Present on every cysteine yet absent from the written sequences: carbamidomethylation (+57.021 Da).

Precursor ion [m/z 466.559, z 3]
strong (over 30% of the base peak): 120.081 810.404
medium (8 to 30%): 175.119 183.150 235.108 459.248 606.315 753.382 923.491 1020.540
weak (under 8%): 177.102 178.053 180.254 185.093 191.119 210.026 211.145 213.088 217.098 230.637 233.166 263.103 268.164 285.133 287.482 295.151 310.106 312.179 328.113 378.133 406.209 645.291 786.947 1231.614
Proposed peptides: {"FDDPLGFFFHR": "firm, 99%"}
Modified residues: none | Chemical formula: C69H88N16O16 | Explained intensity: 90% | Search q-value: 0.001 | Protein: Uncharacterized protein (ACA1_207500, L8GZG7) | Species: Acanthamoeba castellanii | Neutral mass: 1396.655 Da | Specificity: one end was not made by the enzyme
Marked peaks:
120.081	imm. F
175.119	y1
183.150	int(PL-CO)
185.093	int(DP-CO)
211.145	int(PL)
213.088	int(DP)
235.108	a2
263.103	b2
268.164	int(PLG)
285.133	int(FH)
295.151	y2-NH3
312.179	y2
328.113	int(DDP)
378.133	b3
459.248	y3
606.315	y4
645.291	b6
753.382	y5
810.404	y6
923.491	y7
1020.540	y8

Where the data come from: The sample under study is from Acanthamoeba castellanii str. Neff. Protease for the digest: trypsin.